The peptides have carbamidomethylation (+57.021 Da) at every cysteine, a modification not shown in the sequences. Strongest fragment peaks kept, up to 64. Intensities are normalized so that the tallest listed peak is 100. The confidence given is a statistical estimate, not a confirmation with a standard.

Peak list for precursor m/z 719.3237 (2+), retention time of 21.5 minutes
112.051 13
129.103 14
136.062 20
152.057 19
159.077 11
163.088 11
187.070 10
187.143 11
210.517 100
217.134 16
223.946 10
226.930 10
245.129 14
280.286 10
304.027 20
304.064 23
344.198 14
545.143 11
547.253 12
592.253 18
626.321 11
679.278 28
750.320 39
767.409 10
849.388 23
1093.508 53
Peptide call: ASGEPFVASGGCGGGK
Match probability: 90%
Monoisotopic mass: 1436.6354 Da; Share of listed intensity explained: 40%; Protein: Thioredoxin reductase (TGME49_309730, A0A125YKW4); Organism: Toxoplasma gondii; Order not shown by the fragments: A1-S2, G3-E4, P5-F6, G10-K16
Peak identities:
y7+	592.25
y8+	679.28
y9+	750.32
y10+	849.39
y12+	1093.51
y12++	547.25
b2+	159.08
y1-H2O+	129.10
internal PFV	344.20

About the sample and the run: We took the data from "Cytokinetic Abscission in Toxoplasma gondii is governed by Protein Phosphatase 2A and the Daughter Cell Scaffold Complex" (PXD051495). Source organism: Toxoplasma gondii. The digest was prepared with trypsin. Acquisition instrument: Q Exactive HF.